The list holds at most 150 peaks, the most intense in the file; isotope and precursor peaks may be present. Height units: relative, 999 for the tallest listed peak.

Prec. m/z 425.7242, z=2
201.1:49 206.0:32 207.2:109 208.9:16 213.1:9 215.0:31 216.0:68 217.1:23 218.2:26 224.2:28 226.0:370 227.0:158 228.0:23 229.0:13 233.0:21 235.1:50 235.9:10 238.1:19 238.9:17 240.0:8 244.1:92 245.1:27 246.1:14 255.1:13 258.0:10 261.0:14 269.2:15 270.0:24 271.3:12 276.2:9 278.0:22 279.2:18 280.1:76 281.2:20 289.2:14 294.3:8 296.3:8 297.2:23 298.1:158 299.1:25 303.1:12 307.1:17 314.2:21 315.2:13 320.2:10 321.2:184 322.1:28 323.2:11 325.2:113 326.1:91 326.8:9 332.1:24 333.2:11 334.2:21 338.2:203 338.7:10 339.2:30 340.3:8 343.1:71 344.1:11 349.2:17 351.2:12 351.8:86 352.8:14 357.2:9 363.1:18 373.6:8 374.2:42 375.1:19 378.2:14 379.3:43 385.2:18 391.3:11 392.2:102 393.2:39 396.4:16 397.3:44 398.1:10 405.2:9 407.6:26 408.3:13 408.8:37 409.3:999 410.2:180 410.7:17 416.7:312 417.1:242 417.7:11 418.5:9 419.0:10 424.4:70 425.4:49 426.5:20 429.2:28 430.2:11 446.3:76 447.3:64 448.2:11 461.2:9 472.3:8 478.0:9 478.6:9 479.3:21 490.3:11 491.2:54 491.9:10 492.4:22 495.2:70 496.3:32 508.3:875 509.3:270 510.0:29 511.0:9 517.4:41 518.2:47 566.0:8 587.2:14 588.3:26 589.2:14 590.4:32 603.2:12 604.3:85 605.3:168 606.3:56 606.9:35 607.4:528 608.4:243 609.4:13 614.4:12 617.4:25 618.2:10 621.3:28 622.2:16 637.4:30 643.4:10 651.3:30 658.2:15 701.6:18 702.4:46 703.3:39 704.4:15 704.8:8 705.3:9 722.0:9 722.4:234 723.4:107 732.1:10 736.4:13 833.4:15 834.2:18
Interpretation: QDVVAYR (firm, 99%)
Calculated monoisotopic mass: 849.4345 Da; Explained intensity: 58%; Bonds covered: 5 of 6; Measured neutral mass: 849.434 Da; Order not shown by the fragments: Y6-R7
Annotated peaks: 409.3 (y3), 508.3 (y4), 607.4 (y5), 226.0 (b2-H2O), 416.7 (parent-H2O 2+), 509.3 (y4 M+1), 608.4 (y5 M+1), 722.4 (y6), 338.2 (y2), 321.2 (y2-NH3), 410.2 (y3 M+1), 325.2 (b3-H2O), 723.4 (y6 M+1), 392.2 (y3-NH3), 244.1 (b2), 343.1 (b3), 495.2 (b5-H2O), 491.2 (y4-NH3), 393.2 (y3-NH3 M+1), 590.4 (y5-NH3)

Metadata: The sample is from Arabidopsis thaliana. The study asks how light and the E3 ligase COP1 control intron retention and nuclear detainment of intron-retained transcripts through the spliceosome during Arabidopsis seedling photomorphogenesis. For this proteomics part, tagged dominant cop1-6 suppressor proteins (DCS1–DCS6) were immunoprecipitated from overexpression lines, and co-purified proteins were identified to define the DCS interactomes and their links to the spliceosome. Recorded for this sample: genotype: DCS6 overexpression (YFP tag); treatment: immunoprecipitation bait DCS6 (YFP tag). Digestion of the proteins employed trypsin. Spectra from Orbitrap Fusion, fragmentation method HCD. Fragments were measured at unit resolution, so match them within 0.5 m/z.